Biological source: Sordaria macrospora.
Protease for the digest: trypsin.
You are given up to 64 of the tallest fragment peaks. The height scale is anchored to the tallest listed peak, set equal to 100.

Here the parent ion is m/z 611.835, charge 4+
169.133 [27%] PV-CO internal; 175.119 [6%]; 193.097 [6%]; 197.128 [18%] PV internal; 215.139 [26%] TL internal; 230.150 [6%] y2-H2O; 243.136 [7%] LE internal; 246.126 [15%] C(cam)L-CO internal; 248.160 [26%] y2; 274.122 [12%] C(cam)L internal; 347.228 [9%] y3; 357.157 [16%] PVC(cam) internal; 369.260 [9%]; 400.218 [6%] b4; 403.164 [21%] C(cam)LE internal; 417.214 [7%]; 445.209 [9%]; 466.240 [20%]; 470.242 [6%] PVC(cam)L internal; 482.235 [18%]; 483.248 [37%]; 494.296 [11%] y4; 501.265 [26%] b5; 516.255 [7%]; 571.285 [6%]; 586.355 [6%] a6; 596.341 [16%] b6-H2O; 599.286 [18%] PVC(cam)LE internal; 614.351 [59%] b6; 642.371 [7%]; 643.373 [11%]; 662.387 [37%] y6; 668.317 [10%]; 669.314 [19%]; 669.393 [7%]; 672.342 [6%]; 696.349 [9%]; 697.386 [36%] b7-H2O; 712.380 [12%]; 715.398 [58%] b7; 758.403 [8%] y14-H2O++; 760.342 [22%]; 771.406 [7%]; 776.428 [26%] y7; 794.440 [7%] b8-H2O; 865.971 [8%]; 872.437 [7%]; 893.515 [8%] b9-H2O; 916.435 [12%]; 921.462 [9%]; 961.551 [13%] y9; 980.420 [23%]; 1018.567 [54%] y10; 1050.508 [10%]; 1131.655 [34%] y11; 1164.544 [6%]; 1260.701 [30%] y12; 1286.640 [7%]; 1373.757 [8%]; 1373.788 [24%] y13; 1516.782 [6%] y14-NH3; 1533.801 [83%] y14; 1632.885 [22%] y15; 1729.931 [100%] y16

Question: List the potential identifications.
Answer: KAAETLTPVC(cam)LELGGKNPAFVTK (high)